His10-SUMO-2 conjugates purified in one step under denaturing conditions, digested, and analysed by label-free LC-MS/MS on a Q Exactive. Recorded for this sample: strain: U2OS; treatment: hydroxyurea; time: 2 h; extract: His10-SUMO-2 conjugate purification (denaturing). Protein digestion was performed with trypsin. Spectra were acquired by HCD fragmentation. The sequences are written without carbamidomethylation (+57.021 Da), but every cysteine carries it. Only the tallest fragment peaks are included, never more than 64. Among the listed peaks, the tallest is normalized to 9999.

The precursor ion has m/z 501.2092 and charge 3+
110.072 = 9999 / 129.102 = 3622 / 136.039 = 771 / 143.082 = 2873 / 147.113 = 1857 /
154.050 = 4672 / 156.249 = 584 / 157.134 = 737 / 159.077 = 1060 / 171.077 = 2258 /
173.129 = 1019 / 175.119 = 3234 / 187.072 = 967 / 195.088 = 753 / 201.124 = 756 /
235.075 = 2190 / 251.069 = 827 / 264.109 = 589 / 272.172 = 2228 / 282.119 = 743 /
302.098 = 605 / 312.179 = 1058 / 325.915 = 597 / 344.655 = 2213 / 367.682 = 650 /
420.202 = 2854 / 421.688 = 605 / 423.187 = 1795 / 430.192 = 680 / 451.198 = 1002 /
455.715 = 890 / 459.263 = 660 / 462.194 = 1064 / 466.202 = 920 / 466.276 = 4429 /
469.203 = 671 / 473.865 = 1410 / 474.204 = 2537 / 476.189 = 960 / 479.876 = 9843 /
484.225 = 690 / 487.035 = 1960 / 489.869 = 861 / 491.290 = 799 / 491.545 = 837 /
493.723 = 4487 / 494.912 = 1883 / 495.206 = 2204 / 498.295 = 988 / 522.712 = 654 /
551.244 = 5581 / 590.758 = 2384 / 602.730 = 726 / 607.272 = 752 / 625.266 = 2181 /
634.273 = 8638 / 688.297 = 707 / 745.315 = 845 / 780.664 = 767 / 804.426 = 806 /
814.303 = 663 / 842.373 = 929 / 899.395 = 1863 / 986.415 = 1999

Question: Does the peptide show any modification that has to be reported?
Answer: Yes, it has oxidation on M2.

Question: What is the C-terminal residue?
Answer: Arginine, R.

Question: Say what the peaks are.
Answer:
175.12	y(1) +R
420.20	y(3) +MN
551.24	y(4) +M
688.30	y(5) +H
344.66	y(5)++
745.32	y(6) +G
842.37	y(7) +P
421.69	y(7)++
899.40	y(8) +G
986.42	y(9) +S
493.72	y(9)++
590.76	y(11)++ +GH
634.27	y(12)++ +S
423.19	y(12)+++
235.08	b(2) +SM[Oxidation]
814.30	b(9)
476.19	b(10)++ +H
625.27	y(12)-H2O++
171.08	b(2)-CH4SO
479.88	p-CH4SO+++
495.21	p-H2O+++
195.09	internal GH
264.11	internal SGH-H2O
282.12	internal SGH
110.07	imm H

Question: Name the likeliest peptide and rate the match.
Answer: SM[Oxidation]SGHSGPGHMMNR
Reliability: high
Not ruled out: -